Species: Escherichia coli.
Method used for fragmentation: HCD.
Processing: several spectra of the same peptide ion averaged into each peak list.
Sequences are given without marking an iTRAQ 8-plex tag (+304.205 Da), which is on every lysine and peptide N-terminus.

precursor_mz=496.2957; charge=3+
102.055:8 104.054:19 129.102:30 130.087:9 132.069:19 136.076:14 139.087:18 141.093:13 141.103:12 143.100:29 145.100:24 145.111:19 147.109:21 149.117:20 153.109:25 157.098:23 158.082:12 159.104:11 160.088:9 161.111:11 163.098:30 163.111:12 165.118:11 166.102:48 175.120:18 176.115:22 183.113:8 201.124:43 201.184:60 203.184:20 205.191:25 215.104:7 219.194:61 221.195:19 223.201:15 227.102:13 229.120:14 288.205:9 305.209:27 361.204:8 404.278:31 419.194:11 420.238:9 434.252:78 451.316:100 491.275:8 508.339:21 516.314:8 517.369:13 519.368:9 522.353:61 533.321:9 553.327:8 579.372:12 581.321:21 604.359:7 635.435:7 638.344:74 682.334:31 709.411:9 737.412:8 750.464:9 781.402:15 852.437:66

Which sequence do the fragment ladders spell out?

At charge 3+, a precursor m/z of 496.2957 gives a neutral mass of 1485.865 Da.

y series, C-terminal residue first, counted from water plus a proton (19.018):
y1 451.316: +432.298 = K(+304.21)
y2 522.353: +71.037 = A
y3 635.435: +113.082 = L/I
y4 750.464: +115.029 = possibly D
Going from the last y ion to the whole peptide (MH+): 736.41 = residues left unassigned

b ladder, read from the N-terminal end, beginning with a proton (1.007):
b1 434.252: +433.245 = E with the terminal +304.21
b2 581.321: +147.069 = F
b3 638.344: +57.023 = G
b4 737.412: +99.068 = V
b5 852.437: +115.025 = possibly D
Delta (MH+ - H2O - last b): 616.42 = residues left unassigned

Reading, N- to C-terminus: EFGV[115.025 Da]LAK (unresolved stretches are given as masses). Any L could be I.

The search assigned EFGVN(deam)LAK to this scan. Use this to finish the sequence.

The gap of 115.025 is N(deam), calculated 115.027.
Its calculated mass is 1485.865 Da, and the precursor gives 1485.865.

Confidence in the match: near certain, 99%
Peak annotations:
* 102.055 = imm E
* 305.209 = intact tag
* 419.194 = int. FGVN(deam)
* 434.252 = b1
* 451.316 = y1
* 522.353 = y2
* 553.327 = a2
* 581.321 = b2
* 635.435 = y3
* 638.344 = b3
* 709.411 = a4
* 737.412 = b4
* 750.464 = y4
* 852.437 = b5